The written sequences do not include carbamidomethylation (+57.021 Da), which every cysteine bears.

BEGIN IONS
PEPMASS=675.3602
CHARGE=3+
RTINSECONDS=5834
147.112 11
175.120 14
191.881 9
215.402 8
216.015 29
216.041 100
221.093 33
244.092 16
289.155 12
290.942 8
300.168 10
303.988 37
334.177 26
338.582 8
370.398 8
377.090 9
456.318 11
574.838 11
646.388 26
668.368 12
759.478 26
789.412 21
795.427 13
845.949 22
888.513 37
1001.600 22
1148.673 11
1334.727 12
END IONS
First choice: YGLLNEGEFLEITEIKR
How sure: 0.99
Chemical formula: C92H146N22O29
Calculated monoisotopic mass: 2023.0626 Da
Precursor mass error: -1.9 ppm
Cleavages seen: 10 of 16
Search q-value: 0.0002
Order taken from the database: Y1-G2, N5-E6, G7-E8, T13-K16
Fragment matches:
175.120	y(1)
646.388	y(5)
759.478	y(6)
888.513	y(7)
1001.600	y(8)
1148.673	y(9)
574.838	y(9)^2
1334.727	y(11)
789.412	y(13)^2
845.949	y(14)^2
221.093	b(2)
334.177	b(3)
244.092	NE internal

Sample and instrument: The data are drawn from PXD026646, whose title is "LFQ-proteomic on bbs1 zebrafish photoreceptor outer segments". The origin of the sample is Danio rerio. Sample details: material: photoreceptor outer segments (retina); genotype: bbs1 knockout; time: adult, 5 months; extract: sucrose gradient enriched outer segments. Protease used: trypsin. Which instrument and fragmentation? Q Exactive HF and HCD.